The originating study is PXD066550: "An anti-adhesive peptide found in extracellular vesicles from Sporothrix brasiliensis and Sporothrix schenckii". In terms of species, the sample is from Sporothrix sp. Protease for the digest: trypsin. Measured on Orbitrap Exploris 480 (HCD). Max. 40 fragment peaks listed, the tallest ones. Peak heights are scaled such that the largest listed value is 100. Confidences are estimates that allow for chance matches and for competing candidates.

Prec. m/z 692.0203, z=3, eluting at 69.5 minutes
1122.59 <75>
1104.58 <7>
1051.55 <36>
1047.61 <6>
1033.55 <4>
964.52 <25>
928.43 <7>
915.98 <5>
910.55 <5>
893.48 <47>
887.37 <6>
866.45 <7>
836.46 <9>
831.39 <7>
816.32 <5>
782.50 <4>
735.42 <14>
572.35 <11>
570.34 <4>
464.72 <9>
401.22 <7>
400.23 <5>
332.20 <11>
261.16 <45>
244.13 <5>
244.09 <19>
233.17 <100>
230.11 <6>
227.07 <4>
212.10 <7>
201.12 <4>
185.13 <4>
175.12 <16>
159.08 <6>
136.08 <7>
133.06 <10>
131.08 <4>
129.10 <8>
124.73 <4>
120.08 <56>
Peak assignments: 120.08 = imm. F | 175.12 = y1 | 227.07 = b2-NH3 | 244.09 = b2 | 400.23 = y3 | 570.34 = y5 | 782.50 = y7 | 866.45 = y15++ | 910.55 = y8 | 915.98 = y16++ | 1047.61 = y9
Putative IDs:
1) DQVGDIDFHHQLVGLPQR, 0.90
Modifications: none
Elemental formula: C91H140N28O28
Calculated monoisotopic mass: 2073.0392 Da
Precursor error: -0.1 ppm
Share of listed intensity explained: 21%
Backbone bonds with an ion: 8 of 17
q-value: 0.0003
Measured neutral mass: 2073.039 Da